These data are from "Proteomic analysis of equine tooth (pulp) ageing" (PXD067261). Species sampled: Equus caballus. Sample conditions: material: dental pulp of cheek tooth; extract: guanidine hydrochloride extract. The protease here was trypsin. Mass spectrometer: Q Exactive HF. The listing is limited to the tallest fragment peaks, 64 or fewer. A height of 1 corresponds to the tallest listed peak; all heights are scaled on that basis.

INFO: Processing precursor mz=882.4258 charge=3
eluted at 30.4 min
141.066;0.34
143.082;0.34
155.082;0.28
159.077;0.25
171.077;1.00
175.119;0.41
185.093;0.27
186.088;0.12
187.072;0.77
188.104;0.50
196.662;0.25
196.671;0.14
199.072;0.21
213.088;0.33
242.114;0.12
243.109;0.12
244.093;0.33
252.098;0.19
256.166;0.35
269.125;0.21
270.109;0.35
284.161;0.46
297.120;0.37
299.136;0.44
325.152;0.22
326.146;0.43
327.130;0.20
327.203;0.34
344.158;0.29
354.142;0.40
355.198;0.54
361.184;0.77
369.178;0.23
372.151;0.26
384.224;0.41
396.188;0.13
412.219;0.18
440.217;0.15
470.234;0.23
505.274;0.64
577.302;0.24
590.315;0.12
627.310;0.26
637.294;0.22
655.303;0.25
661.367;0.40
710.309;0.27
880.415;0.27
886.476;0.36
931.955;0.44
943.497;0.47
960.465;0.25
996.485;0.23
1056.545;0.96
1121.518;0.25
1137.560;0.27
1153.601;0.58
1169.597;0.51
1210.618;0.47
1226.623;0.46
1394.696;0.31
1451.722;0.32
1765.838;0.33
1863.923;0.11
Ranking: none found
Observed mass: 2644.256 Da